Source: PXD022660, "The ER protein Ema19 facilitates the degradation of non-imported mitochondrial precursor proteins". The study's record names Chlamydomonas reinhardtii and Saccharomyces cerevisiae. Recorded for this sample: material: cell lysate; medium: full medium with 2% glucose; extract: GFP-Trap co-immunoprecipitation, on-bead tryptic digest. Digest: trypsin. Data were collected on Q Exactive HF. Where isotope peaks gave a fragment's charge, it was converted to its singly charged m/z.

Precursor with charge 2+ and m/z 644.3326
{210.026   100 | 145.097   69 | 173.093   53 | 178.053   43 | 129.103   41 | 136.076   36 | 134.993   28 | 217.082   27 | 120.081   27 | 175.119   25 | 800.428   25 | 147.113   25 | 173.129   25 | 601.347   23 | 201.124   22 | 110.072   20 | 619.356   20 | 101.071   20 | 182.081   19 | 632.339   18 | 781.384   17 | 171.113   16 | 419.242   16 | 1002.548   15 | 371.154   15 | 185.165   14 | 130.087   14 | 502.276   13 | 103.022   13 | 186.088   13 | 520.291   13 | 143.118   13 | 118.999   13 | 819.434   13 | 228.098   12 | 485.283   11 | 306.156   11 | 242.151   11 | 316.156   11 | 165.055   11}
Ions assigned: y1+ +Y = 182.081; y5+ = 632.339; y7+ +PA = 800.428; b2+ +TA = 173.093; b4-H2O+ = 371.154; a2+ = 145.097; PAH internal = 306.156; PAHL internal = 419.242; PAHLT internal = 520.291; PAHLTV internal = 619.356; immonium H = 110.072; immonium Y = 136.076
Interpretation: TASEVPAHLTVY (favoured, 65%); something else (outside chance, 35%)
Precursor neutral mass: 1286.651 Da